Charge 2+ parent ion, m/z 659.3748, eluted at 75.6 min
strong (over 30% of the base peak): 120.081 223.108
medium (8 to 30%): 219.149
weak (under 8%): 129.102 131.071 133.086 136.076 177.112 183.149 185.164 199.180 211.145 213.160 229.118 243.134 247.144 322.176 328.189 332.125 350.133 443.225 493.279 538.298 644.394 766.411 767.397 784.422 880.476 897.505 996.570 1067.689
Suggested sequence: LGANSLLDLVVFG (probable)
Modified residues: none
Intensity explained: 84%
Backbone bonds with an ion: 5 of 12
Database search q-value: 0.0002
Source protein: Succinate dehydrogenase [ubiquinone] flavoprotein subunit, mitochondrial (Sdha, Q8K2B3)
Location: 452-464
Peptide ends: one end was not made by the enzyme
Order not fixed by the main ion series: L1-S5, L6-D8, F12-G13
Annotation: 120.08: imm F; 185.16: LV-CO internal; 213.16: LV internal; 219.15: VF-CO internal; 223.11: y(2); 229.12: LD internal; 247.14: VF internal; 322.18: y(3); 328.19: DLV internal; 443.23: b(5); 538.30: b(6)-H2O; 766.41: b(8)-H2O; 767.40: b(8)-NH3; 784.42: b(8); 880.48: b(9)-NH3; 897.51: b(9); 996.57: b(10)

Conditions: Sample: Mus musculus. The sample: material: kidney mitochondrial membranes; genotype: wild type; health: healthy; time: age 4-5 weeks. Digestion was done with trypsin. Fragmentation by HCD; spectra measured on Q Exactive HF.